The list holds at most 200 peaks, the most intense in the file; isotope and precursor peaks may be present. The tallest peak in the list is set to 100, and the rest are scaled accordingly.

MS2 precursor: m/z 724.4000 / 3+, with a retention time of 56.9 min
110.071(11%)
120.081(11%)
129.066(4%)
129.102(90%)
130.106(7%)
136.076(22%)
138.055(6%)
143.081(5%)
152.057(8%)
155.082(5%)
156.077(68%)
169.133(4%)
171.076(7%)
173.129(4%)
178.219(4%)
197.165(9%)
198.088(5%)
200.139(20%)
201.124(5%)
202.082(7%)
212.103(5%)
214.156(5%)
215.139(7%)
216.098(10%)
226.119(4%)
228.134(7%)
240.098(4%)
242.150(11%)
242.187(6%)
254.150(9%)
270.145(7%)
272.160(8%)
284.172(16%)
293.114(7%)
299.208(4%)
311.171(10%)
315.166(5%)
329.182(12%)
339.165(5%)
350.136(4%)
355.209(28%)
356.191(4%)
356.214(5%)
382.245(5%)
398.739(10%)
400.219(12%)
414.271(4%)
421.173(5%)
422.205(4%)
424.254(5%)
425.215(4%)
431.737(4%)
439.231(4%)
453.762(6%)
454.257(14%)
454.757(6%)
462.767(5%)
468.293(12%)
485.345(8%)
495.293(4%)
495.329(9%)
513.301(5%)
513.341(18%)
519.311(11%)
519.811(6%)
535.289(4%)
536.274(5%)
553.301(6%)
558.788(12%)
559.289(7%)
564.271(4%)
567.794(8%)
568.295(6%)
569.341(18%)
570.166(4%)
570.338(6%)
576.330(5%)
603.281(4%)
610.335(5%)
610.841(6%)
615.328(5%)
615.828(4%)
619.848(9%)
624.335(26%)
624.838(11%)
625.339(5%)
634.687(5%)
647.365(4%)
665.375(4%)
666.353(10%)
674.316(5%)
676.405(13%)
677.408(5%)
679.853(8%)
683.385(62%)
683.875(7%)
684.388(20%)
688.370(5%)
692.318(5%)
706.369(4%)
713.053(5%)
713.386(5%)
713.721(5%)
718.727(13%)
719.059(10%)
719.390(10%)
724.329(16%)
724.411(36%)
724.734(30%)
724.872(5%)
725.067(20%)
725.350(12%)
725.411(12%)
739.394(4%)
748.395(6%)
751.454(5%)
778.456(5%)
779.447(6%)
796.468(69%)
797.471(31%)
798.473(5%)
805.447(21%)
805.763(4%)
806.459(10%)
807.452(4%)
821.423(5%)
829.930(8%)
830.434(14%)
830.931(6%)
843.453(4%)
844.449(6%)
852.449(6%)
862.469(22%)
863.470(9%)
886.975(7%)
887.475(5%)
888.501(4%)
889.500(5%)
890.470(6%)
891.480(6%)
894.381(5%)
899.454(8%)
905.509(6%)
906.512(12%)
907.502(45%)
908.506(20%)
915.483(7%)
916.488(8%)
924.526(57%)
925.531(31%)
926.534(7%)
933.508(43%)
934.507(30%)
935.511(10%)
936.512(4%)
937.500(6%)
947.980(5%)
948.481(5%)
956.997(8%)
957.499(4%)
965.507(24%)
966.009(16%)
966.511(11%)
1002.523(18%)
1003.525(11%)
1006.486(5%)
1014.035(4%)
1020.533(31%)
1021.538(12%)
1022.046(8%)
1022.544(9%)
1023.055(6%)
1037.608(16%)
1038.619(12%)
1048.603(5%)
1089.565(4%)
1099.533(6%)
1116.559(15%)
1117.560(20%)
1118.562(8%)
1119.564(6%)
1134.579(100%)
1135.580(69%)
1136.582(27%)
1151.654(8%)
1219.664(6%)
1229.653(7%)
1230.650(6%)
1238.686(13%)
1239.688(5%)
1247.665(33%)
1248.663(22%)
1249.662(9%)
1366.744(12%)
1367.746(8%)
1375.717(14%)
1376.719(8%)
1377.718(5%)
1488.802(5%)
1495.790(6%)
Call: KIGTIYEGASNIQLNTIAKH
ID confidence: 0.99
Could also be: -
Monoisotopic mass: 2170.1746 Da
Error: +1.6 ppm
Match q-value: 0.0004
Protein match: Short/branched chain specific acyl-CoA dehydrogenase, mitochondrial (ACADSB, P45954)
Position in protein: 408-427
Organism: Homo sapiens
Assigned peaks:
110.07 → imm(H)
129.07 → int. GA
136.08 → imm(Y)
156.08 → y1
198.09 → int. NT-18
200.14 → int. AK
202.08 → int. SN
214.16 → int. IQ-28
215.14 → int. TI
216.10 → int. NT
228.13 → int. NI
242.15 → int. IQ
242.19 → b2
254.15 → int. IGT-18
272.16 → int. IGT
284.17 → y2
293.11 → int. YE
299.21 → b3
311.17 → int. LNT-18
315.17 → int. SNI
329.18 → int. LNT
350.14 → int. YEG
355.21 → y3
356.19 → int. NIQ
356.21 → y3 isotope
382.25 → b4-18
398.74 → y7(2+)
400.22 → int. NTIA
414.27 → int. TIAK
421.17 → int. YEGA
431.74 → b8(2+)
453.76 → y8-18(2+)
454.26 → y8-17(2+)
454.76 → y8-17(2+) isotope
462.77 → y8(2+)
468.29 → y4
485.35 → a5
495.33 → b5-18
513.34 → b5
519.31 → y9(2+)
519.81 → y9(2+) isotope
558.79 → b11-18(2+)
559.29 → b11-18(2+) isotope
567.79 → b11(2+)
568.30 → b11(2+) isotope
569.34 → y5
576.33 → y10(2+)
610.84 → y11-18(2+)
615.33 → b12-18(2+)
615.83 → b12-18(2+) isotope
619.85 → y11(2+)
624.34 → b12(2+)
624.84 → b12(2+) isotope
625.34 → b12(2+) 2nd isotope
665.38 → y6-18
666.35 → y6-17
676.41 → b6
677.41 → b6 isotope
679.85 → b13-17(2+)
683.39 → y6
683.88 → y13(2+)
684.39 → y6 isotope
688.37 → b13(2+)
718.73 → precursor-17(3+)
719.06 → precursor-17(3+) isotope
719.39 → precursor-17(3+) 2nd isotope
739.39 → y14-18(2+)
748.40 → y14(2+)
778.46 → y7-18
779.45 → y7-17
796.47 → y7
797.47 → y7 isotope
798.47 → y7 2nd isotope
805.45 → b7
821.42 → y15-17(2+)
829.93 → y15(2+)
830.43 → y15(2+) isotope
830.93 → y15(2+) 2nd isotope
843.45 → b16-18(2+)
852.45 → b16(2+)
862.47 → b8
863.47 → b8 isotope
905.51 → a9
906.51 → y8-18
907.50 → y8-17
908.51 → y8-17 isotope
924.53 → y8
925.53 → y8 isotope
926.53 → y8 2nd isotope
933.51 → b9
934.51 → b9 isotope
935.51 → b9 2nd isotope
936.51 → b9 3rd isotope
957.00 → y18-17(2+)
957.50 → y18-17(2+) isotope
965.51 → y18(2+)
966.01 → y18(2+) isotope
966.51 → y18(2+) 2nd isotope
1002.52 → b10-18
1003.53 → b10-18 isotope
1020.53 → b10
1021.54 → b10 isotope
1022.54 → b10 2nd isotope
1037.61 → y9
1038.62 → y9 isotope
1117.56 → b11-17
1118.56 → b11-17 isotope
1119.56 → b11-17 2nd isotope
1134.58 → b11
1135.58 → b11 isotope
1136.58 → b11 2nd isotope
1151.65 → y10
1219.66 → a12
1229.65 → b12-18
1230.65 → b12-18 isotope
1238.69 → y11
1239.69 → y11 isotope
1247.67 → b12
1248.66 → b12 isotope
1249.66 → b12 2nd isotope
1366.74 → y13
1367.75 → y13 isotope
1375.72 → b13
1376.72 → b13 isotope
1377.72 → b13 2nd isotope
1488.80 → b14
1495.79 → y14

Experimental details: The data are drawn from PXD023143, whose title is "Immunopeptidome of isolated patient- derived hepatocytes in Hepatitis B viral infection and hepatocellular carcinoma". Taxon: Homo sapiens. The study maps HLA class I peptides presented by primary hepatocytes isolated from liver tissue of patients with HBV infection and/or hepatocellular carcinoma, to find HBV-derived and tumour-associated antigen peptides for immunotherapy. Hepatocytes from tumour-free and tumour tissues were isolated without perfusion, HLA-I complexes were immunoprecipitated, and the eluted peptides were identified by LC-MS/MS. Experimental condition: extract: HLA-I bound peptides (immunoprecipitation). No enzymatic digestion preceded the measurement of these peptides. Acquisition details: instrument Orbitrap Fusion Lumos, fragmentation HCD.